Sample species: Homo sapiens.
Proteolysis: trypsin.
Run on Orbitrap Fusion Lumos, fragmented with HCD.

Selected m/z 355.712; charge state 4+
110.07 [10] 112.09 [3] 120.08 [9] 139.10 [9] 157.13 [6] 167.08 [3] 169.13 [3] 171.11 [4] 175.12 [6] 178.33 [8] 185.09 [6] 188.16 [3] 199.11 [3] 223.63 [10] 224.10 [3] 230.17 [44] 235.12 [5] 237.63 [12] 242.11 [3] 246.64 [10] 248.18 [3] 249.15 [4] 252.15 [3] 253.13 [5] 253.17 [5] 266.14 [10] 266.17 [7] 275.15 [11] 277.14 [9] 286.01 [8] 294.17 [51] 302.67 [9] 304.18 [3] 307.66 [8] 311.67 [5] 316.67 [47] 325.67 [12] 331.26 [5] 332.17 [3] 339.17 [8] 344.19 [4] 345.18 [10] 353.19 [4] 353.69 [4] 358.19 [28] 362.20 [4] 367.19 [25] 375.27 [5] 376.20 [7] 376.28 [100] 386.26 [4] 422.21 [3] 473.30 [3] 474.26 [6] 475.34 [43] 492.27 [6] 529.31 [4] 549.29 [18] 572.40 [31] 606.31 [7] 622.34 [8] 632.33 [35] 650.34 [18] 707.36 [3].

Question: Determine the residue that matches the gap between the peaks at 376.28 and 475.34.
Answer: The spacing of 99.06 matches valine (V), whose residue mass is 99.07.

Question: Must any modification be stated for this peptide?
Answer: Yes - a TMT 6/10/11-plex tag on K11.

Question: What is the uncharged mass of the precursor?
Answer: 1418.819 Da, from (m/z − 1.00728) × 4.

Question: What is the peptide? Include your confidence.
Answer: RHPTGTTPPVK(tmt) - high

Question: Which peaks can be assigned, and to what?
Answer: y1 = 376.28, y2 = 475.34, y3 = 572.40, b2 = 294.17, b4 = 492.27, b4²⁺ = 246.64, b5 = 549.29, b5²⁺ = 275.15, b6 = 650.34, b6²⁺ = 325.67, b7²⁺ = 376.20, b2-NH3 = 277.14, b4-H2O = 474.26, b4-H2O²⁺ = 237.63, b5-H2O²⁺ = 266.14, b6-H2O = 632.33, b6-H2O²⁺ = 316.67, b7-H2O²⁺ = 367.19, a2 = 266.17, a6 = 622.34, int PT-CO = 171.11, int PT = 199.11, int HP = 235.12, Imm-H = 110.07, Imm-R-NH3 = 112.09, cleaved tag = 230.17

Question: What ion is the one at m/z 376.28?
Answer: m/z 376.28, ion y1, the last residue (K), charge 1+.

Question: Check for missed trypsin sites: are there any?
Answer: 1 missed, following R1.

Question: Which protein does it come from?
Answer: Paired amphipathic helix protein Sin3a (SIN3A, Q96ST3), residues 429 to 439.

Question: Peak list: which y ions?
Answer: y1, y2 and y3.